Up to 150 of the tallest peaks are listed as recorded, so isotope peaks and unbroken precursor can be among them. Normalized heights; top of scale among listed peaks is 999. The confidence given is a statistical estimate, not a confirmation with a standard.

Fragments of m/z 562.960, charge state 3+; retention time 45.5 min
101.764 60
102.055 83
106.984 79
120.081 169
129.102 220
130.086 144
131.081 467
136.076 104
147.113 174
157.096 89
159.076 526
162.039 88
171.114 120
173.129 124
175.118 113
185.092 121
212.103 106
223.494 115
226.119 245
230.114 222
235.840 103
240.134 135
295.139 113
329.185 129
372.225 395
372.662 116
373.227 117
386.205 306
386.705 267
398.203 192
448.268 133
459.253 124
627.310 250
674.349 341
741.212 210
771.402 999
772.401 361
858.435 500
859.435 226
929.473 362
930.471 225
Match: SAASVAASLASPSQSPQK (secure)
Calculated monoisotopic mass: 1685.8584 Da
Matched intensity: 81%
Bonds covered: 9 of 17
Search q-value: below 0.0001
From protein: WD domain, G-beta repeat-containing protein (TGME49_214200, S8ET28)
Protein's organism: Toxoplasma gondii
Interpreted peaks:
771.402  y7
159.076  b2
858.435  y8
131.081  a2
372.225  y3
929.473  y9
772.401  y7 M+1
674.349  y6
386.205  y7++
386.705  y7++ M+1
627.310  b8-H2O
226.119  internal PQ
859.435  y8 M+1
930.471  y9 M+1
230.114  b3
129.102  y1-H2O
398.203  b5-H2O
147.113  y1
130.086  y1-NH3
329.185  internal AASV
459.253  y4
185.092  internal SP
171.114  internal VA
373.227  y3 M+1
212.103  b3-H2O
157.096  internal SP-CO

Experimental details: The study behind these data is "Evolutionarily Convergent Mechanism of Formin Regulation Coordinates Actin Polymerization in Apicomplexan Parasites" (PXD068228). Source species: Toxoplasma gondii ME49. Digestion: trypsin. Data acquired on Orbitrap Eclipse.